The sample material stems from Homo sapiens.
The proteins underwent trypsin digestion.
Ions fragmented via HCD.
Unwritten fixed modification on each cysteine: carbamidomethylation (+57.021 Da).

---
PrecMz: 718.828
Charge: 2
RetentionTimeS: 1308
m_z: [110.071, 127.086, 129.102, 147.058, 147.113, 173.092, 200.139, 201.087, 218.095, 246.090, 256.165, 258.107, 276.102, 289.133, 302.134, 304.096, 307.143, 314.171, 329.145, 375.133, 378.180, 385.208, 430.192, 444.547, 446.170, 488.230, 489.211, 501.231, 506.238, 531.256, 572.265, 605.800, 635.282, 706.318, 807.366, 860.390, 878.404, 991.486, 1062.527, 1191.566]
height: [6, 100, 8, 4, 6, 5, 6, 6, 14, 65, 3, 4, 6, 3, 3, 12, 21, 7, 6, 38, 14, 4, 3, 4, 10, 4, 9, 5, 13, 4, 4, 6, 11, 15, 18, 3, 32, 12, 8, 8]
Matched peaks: {"246.090": "b2", "375.133": "b3", "878.404": "y8", "307.143": "y2", "807.366": "y7", "706.318": "y6", "378.180": "y3", "218.095": "a2", "506.238": "y4", "991.486": "y9", "635.282": "y5", "446.170": "b4", "489.211": "y4-NH3", "129.102": "y1-H2O", "1062.527": "y10", "1191.566": "y11", "314.171": "internal EAL", "201.087": "internal EA", "329.145": "internal AEQ", "147.113": "y1", "173.092": "internal AT", "488.230": "y4-H2O", "258.107": "internal EQ", "385.208": "internal EALA", "289.133": "y2-H2O", "302.134": "internal TAE", "430.192": "internal TAEQ", "256.165": "internal ALA", "860.390": "y8-H2O"}
Suggested sequence: (+43.01)-AMEALATAEQACK
Conf.: 0.99
Theoretical neutral mass: 1435.6436 Da
Matched intensity: 70%
Bond coverage: 11 of 12
Protein match: Ribosome-binding protein 1 (RRBP1, Q9P2E9)
Taxon: Homo sapiens
Order not fixed by the main ion series: A1-M2